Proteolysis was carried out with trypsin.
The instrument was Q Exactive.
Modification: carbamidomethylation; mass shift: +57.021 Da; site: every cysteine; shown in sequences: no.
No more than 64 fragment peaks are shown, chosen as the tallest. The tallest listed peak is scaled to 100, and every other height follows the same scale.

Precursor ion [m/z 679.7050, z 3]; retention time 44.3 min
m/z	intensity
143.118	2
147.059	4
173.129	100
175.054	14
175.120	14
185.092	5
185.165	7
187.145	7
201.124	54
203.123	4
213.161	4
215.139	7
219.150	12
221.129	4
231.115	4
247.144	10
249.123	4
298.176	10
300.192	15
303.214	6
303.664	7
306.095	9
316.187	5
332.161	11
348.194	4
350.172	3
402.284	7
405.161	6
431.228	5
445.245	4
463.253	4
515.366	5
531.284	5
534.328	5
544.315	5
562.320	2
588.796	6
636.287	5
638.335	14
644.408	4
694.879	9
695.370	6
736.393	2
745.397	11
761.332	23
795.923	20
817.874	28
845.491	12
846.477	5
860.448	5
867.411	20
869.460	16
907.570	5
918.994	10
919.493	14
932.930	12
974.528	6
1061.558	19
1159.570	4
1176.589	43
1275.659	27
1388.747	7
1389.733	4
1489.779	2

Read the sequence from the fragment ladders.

Neutral mass 2036.093 Da (precursor m/z 679.7050, 3+).

y ions read from the C-terminal end; the starting point is water plus a proton (19.018):
y1 175.120: +156.102 = R
y2 303.214: +128.094 = K
y3 402.284: +99.070 = V
y4 515.366: +113.082 = L/I
y5 644.408: +129.042 = E
y7 845.491: +201.083 = a gap that could be N + S
y8 974.528: +129.037 = E
y9 1061.558: +87.030 = S
y10 1176.589: +115.031 = D
y11 1275.659: +99.070 = V
y12 1388.747: +113.088 = L/I
y13 1489.779: +101.032 = T
Intact peptide (MH+) less the final y ion: 547.32 = an unread stretch

Here is the b series, read from the N-terminus and starting from a proton (1.007):
b2 201.124: +200.117 = a gap that could be L/I + S, or T + V
b3 300.192: +99.068 = V

The complement of y 1489.779 lies 248.14 from b 300.192: an unread stretch

Combined: {200.117}V{248.14}TLVDSE{201.083}ELVKR. These steps give only the mass of each gap. Any L could be I.

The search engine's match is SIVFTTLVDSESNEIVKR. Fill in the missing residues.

The gap of 200.117 is SI, calculated 200.116.
The gap of 248.14 is FT, calculated 248.116.
The gap of 201.083 is SN, calculated 201.075.
The whole peptide comes to 2036.079 Da, against 2036.093 measured.

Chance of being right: 99%
Explained peaks:
mz,ion
173.13,a2
175.12,y1
185.17,int IV-CO
187.15,int TL-CO
201.12,b2
213.16,int IV
215.14,int TL
219.15,int VF-CO
221.13,int FT-CO
231.12,int FT-H2O
247.14,int VF
249.12,int FT
298.18,int TTL-H2O
300.19,b3
303.21,y2
316.19,int TTL
332.16,int FTT-H2O
348.19,int VFT
350.17,int FTT
402.28,y3
515.37,y4
531.28,y9++
588.80,y10++
638.34,y11++
644.41,y5
694.88,y12++
736.39,y13-H2O++
745.40,y13++
795.92,y14++
845.49,y7
860.45,y15-H2O++
869.46,y15++
918.99,y16++
919.49,y16++ iso1
974.53,y8
1061.56,y9
1159.57,y10-NH3
1176.59,y10
1275.66,y11
1388.75,y12
1489.78,y13